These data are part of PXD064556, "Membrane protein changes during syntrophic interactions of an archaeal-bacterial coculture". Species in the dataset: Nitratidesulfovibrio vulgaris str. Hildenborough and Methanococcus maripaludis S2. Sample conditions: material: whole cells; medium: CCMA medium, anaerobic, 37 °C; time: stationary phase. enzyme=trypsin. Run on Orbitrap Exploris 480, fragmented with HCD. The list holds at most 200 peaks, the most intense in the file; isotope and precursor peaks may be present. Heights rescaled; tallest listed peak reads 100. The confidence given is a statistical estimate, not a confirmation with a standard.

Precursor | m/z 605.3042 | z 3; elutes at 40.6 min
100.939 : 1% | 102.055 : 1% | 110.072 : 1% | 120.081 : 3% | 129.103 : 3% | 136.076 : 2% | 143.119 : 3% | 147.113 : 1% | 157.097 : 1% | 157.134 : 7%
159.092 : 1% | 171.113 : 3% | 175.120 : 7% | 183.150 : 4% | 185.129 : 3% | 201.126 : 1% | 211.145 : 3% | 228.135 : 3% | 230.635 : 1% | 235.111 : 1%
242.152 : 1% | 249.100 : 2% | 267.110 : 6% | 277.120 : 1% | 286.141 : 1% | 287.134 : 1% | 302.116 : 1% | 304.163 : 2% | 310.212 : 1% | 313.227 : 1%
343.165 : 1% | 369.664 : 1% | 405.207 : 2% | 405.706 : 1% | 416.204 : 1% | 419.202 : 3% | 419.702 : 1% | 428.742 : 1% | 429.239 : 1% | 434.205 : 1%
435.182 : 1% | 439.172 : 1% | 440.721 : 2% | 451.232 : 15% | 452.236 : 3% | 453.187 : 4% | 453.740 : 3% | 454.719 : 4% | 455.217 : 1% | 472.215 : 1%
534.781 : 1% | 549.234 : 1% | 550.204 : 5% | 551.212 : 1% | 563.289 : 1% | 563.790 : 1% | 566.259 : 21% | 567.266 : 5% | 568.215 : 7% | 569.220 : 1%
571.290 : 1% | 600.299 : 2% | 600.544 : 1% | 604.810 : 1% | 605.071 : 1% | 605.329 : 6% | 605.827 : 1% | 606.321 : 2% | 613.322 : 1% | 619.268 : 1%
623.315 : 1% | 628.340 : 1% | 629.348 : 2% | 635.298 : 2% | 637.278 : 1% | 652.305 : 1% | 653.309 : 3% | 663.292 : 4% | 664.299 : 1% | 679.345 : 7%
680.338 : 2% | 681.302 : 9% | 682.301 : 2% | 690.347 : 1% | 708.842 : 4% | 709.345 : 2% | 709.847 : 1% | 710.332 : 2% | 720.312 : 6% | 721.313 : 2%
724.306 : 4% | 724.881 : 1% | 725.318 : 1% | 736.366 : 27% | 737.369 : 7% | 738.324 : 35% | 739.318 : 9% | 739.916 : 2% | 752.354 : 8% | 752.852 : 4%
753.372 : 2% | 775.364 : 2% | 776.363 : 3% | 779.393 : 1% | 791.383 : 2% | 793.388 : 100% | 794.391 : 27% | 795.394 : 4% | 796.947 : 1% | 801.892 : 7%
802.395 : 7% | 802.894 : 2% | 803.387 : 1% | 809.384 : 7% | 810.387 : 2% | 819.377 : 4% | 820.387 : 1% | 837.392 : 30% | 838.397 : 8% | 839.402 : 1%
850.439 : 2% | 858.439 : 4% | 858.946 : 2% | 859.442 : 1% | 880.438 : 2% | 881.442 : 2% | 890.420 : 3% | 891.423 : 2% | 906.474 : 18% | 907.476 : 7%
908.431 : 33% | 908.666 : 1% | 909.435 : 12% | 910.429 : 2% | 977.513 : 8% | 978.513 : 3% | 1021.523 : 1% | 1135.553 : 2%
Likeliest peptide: EHWDIGVALGGLDFER (confidence 0.99)
Elemental formula: C82H120N22O25
Matched intensity: 79%
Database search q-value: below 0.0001
Source protein: Serine--tRNA ligase (serS, Q72FH6)
Taxon: Nitratidesulfovibrio vulgaris
Order not shown by the fragments: E1-H2
Assigned peaks: 175.120 y1, 304.163 y2, 451.232 y3, 566.259 y4, 679.345 y5, 736.366 y6, 793.388 y7, 906.474 y8, 453.740 y8++, 977.513 y9, 267.110 b2, 453.187 b3, 568.215 b4, 681.302 b5, 738.324 b6, 369.664 b6++, 837.392 b7, 419.202 b7++, 908.431 b8, 454.719 b8++, 1021.523 b9, 1135.553 b11, 287.134 y2-NH3, 434.205 y3-NH3, 549.234 y4-NH3, 776.363 y7-NH3, 249.100 b2-H2O, 435.182 b3-H2O, 550.204 b4-H2O, 663.292 b5-H2O, 720.312 b6-H2O, 819.377 b7-H2O, 890.420 b8-H2O, 102.055 a1, 653.309 a5, 710.332 a6, 880.438 a8, 129.103 int. GV-CO, 143.119 int. IG-CO, 157.097 int. GV, 157.134 int. AL-CO, 171.113 int. IG, 185.129 int. AL, 228.135 int. GVA, 242.152 int. ALG, 277.120 int. FE, 286.141 int. DIG, 302.116 int. WD, 343.165 int. GGLD, 439.172 int. HWD, 110.072 Imm-H, 120.081 Imm-F, 159.092 Imm-W, 419.702 b7++ 13C, 452.236 y3 13C, 455.217 b8++ 13C, 567.266 y4 13C, 569.220 b4 13C, 664.299 b5-H2O 13C, 682.301 b5 13C, 721.313 b6-H2O 13C, 737.369 y6 13C, 794.391 y7 13C, 795.394 y7 13C2, 820.387 b7-H2O 13C, 838.397 b7 13C, 839.402 b7 13C2, 881.442 a8 13C, 891.423 b8-H2O 13C, 907.476 y8 13C, 909.435 b8 13C, 978.513 y9 13C